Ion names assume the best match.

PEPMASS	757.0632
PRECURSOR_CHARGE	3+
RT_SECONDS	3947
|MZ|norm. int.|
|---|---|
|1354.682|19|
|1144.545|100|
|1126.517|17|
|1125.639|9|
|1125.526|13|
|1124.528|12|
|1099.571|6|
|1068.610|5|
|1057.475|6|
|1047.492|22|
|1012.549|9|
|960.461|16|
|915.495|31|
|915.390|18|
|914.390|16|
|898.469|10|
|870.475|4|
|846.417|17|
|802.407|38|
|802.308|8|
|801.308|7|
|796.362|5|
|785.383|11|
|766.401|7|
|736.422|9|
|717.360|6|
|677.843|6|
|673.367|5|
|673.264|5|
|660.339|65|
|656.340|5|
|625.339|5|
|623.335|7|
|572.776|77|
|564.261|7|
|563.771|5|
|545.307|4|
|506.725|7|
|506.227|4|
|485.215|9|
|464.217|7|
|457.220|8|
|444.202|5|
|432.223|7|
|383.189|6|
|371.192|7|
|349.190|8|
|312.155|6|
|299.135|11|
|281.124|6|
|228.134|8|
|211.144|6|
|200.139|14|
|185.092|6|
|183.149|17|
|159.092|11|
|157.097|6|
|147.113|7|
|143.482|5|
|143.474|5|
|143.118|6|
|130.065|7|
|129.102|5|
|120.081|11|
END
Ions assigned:
147.113 → y1 +K
349.190 → y3 +AM
464.217 → y4 +D
660.339 → y6 +PV
846.417 → y7 +W
960.461 → y8 +N
1047.492 → y9 +S
1144.545 → y10 +P
572.776 → y10(2+)
1354.682 → y12 +PI
677.843 → y12(2+)
228.134 → b2 +[Carbamidomethyl]-GL
432.223 → b4 +GF
545.307 → b5 +L
673.367 → b6 +Q
802.407 → b7 +E
915.495 → b8 +I
1012.549 → b9 +P
1125.639 → b10 +I
129.102 → y1-18
563.771 → y10-18(2+)
564.261 → y10-17(2+)
656.340 → b6-17
785.383 → b7-17
898.469 → b8-17
200.139 → a2
157.097 → internal PS-28
183.149 → internal IP-28
185.092 → internal PS
211.144 → internal IP
281.124 → internal PSN-18
299.135 → internal PSN
312.155 → internal PVD
371.192 → internal LQE
383.189 → internal PVDA
485.215 → internal PSNW
120.081 → Imm-F
159.092 → Imm-W
ID: [Carbamidomethyl]-GLGFLQEIPIPSNWPVDAMK, 0.40
Neutral mass: 2268.168 Da

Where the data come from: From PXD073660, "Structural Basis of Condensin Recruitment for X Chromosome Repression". Sample from Caenorhabditis elegans. Protein digestion was performed with trypsin. The spectra were recorded on Orbitrap Ascend.